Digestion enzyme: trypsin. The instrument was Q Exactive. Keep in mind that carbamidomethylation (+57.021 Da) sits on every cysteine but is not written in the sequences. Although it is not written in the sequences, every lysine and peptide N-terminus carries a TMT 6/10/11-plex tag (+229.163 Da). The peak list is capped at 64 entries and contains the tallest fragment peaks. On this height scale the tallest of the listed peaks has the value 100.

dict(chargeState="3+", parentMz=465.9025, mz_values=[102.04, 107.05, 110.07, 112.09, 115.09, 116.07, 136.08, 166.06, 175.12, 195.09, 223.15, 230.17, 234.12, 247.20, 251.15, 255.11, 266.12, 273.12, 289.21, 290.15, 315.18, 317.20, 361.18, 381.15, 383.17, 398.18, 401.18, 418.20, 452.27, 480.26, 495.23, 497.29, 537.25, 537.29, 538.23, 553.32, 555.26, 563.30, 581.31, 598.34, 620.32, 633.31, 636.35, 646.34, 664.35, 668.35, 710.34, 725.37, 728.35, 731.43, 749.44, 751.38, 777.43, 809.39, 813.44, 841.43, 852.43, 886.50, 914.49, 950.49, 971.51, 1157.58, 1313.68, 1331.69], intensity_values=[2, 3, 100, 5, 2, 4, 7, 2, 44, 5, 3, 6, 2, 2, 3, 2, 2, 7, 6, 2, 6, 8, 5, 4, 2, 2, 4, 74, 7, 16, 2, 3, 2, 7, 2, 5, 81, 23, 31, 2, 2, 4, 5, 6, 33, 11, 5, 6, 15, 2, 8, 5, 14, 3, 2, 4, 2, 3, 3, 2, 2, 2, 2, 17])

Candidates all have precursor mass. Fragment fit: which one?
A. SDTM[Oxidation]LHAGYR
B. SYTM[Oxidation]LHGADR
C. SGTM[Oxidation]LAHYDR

B = SYTM[Oxidation]LHGADR. Matches among the b and y ions: 2 for A, 11 for B and 3 for C.

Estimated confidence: firm
Peak identities: 110.07 is imm(H); 112.09 is imm(R-NH3); 136.08 is imm(Y); 175.12 is y1; 195.09 is internal-HG; 223.15 is internal-LH-CO; 230.17 is whole tag; 251.15 is internal-LH; 266.12 is internal-HGA; 273.12 is y2-NH3; 289.21 is a1; 290.15 is y2; 317.20 is b1; 361.18 is y3; 381.15 is internal-HGAD; 401.18 is y4-NH3; 418.20 is y4; 452.27 is a2; 480.26 is b2; 537.25 is y5-H2O; 538.23 is y5-NH3; 553.32 is a3; 555.26 is y5; 563.30 is b3-H2O; 581.31 is b3; 664.35 is b4-CH4SO; 668.35 is y6; 710.34 is b4-H2O; 728.35 is b4; 751.38 is y7-CH4SO; 777.43 is b5-CH4SO; 813.44 is a5; 841.43 is b5; 852.43 is y8-CH4SO; 914.49 is b6-CH4SO; 971.51 is b7-CH4SO; 1157.58 is b9-CH4SO